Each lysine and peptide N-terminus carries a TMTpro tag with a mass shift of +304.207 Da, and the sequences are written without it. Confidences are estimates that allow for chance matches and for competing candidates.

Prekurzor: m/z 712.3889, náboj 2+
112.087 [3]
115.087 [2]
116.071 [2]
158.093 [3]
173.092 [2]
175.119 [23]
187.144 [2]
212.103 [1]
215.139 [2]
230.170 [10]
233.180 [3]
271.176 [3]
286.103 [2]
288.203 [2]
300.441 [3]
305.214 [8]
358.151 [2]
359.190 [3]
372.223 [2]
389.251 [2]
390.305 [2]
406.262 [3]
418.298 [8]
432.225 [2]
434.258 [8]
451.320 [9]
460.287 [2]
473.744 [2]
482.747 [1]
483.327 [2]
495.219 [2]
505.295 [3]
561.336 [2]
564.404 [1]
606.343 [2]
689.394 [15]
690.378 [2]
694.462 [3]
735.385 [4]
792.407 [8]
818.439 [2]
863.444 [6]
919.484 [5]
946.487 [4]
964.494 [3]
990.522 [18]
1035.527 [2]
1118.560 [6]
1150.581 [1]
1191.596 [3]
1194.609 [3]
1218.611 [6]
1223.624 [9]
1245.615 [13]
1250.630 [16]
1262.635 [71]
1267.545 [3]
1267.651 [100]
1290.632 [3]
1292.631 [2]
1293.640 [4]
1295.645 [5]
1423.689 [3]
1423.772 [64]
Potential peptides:
  EATEGATATLR, probability 99%
Chemical formula: C53[13C]7H103N15[15N]2O22; Calculated mass: 1422.7639 Da; Error: -0.5 ppm; Share of listed intensity explained: 40%; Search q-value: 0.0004; From protein: Obscurin (OBSCN, Q5VST9); Precursor neutral mass: 1422.763 Da
Matched peaks: Imm-R-NH3 = 112.087, y1-NH3 = 158.093, y1 = 175.119, y2-NH3 = 271.176, y2 = 288.203, whole tag = 305.214, y3-NH3 = 372.223, y3 = 389.251, a1 = 406.262, b1 = 434.258, y4 = 460.287, b2 = 505.295, y5 = 561.336, b3 = 606.343, y7 = 689.394, b4 = 735.385, b5 = 792.407, y8 = 818.439, b6 = 863.444, y9 = 919.484, b7-H2O = 946.487, b7 = 964.494, y10 = 990.522, b8 = 1035.527, b9-H2O = 1118.560, p = 1423.772

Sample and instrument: The origin of the sample is Homo sapiens. Heart tissue reduced/alkylated (TCEP, chloroacetamide), SP3 Lys-C/trypsin digestion, TiO2 then Fe-NTA phosphopeptide enrichment, TMTpro labelling, high-pH reversed-phase fractionation into 12 fractions, nanoLC C18 on Q Exactive HF-X, DDA top15 HCD. Proteolysis: trypsin. Measurements were performed with Q Exactive HF-X as the instrument. Peaks come from MaxQuant's processed lists, in which most multiply charged fragments are given as 1+.